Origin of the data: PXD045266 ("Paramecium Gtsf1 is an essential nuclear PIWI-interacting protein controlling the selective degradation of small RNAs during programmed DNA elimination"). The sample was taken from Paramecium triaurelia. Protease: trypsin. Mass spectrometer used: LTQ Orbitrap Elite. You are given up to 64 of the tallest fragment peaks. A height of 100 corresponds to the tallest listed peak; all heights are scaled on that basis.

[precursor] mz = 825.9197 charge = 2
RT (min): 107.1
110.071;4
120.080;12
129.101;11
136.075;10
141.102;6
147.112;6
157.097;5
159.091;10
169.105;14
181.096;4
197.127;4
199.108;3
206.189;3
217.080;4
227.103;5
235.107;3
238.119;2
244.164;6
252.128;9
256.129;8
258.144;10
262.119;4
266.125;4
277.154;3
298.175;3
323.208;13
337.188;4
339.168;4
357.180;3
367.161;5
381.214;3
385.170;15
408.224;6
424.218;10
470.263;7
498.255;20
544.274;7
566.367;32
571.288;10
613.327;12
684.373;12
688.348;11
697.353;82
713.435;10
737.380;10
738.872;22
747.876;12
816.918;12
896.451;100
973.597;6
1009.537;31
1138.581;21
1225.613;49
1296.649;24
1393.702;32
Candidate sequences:
  VGTPASELPDLFNYK: 99%
PTMs: none | Calculated monoisotopic mass: 1649.8301 Da | Precursor error: -3.2 ppm | Share of listed intensity explained: 76% | Bonds covered: 11 of 14 | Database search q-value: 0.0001 | Order not fixed by the main ion series: V1-G2, P9-D10, N13-Y14
Annotated peaks:
110.071;4 ?
120.080;12 imm F
129.101;11 a2
136.075;10 imm Y
141.102;6 ?
147.112;6 y1
157.097;5 b2
159.091;10 ?
169.105;14 ?
181.096;4 internal TP-H2O
197.127;4 ?
199.108;3 internal TP
206.189;3 ?
217.080;4 internal SE
227.103;5 ?
235.107;3 ?
238.119;2 internal GTP-H2O
244.164;6 ?
252.128;9 ?
256.129;8 internal GTP
258.144;10 b3
262.119;4 internal FN
266.125;4 ?
277.154;3 ?
298.175;3 ?
323.208;13 ?
337.188;4 b4-H2O
339.168;4 ?
357.180;3 ?
367.161;5 ?
381.214;3 ?
385.170;15 internal PASE
408.224;6 b5-H2O
424.218;10 y3
470.263;7 ?
498.255;20 internal PASEL
544.274;7 ?
566.367;32 ?
571.288;10 y4
613.327;12 ?
684.373;12 y5
688.348;11 y12-H2O(2+)
697.353;82 y12(2+)
713.435;10 ?
737.380;10 b8-H2O
738.872;22 y13-H2O(2+)
747.876;12 y13(2+)
816.918;12 p-H2O(2+)
896.451;100 y7
973.597;6 ?
1009.537;31 y8
1138.581;21 y9
1225.613;49 y10
1296.649;24 y11
1393.702;32 y12